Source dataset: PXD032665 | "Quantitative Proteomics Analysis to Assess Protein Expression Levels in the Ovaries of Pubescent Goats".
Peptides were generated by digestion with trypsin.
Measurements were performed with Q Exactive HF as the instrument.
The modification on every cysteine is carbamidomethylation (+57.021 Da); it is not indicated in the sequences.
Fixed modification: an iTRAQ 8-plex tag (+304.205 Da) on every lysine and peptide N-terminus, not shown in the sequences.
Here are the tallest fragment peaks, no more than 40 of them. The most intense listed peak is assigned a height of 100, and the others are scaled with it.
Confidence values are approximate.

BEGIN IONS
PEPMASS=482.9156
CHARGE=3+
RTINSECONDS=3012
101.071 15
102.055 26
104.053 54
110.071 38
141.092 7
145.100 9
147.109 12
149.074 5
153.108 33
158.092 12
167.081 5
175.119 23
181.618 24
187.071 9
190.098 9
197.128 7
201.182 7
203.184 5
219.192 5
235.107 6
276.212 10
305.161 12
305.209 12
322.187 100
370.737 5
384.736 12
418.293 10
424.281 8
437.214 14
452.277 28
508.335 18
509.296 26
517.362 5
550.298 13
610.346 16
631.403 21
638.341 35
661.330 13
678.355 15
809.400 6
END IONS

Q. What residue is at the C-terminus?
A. That is arginine (R).

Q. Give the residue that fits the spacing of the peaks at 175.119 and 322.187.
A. That is a gap of 147.068, so it matches phenylalanine (F) (residue mass 147.068).

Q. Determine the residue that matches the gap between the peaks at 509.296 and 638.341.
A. They sit 129.045 apart, and that matches glutamate (E) (residue mass 129.043).

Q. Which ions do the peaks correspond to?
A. 101.071 = imm Q, 102.055 = imm E, 104.053 = imm M, 158.092 = y1-NH3, 175.119 = y1, 187.071 = internal GE, 305.161 = y2-NH3, 322.187 = y2, 424.281 = a1, 437.214 = y3, 452.277 = b1, 509.296 = b2, 550.298 = y4, 610.346 = a3, 638.341 = b3, 661.330 = y5-NH3, 678.355 = y5, 809.400 = y6

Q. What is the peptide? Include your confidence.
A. FGEMQLDFR
Assignment confidence: 99%

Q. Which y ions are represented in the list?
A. y1, y2, y3, y4, y5 and y6.

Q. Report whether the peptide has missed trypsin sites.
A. The peptide contains none.

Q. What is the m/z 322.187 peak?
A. m/z 322.187 is labelled y2, which refers to the last 2 residues (FR), charge 1+.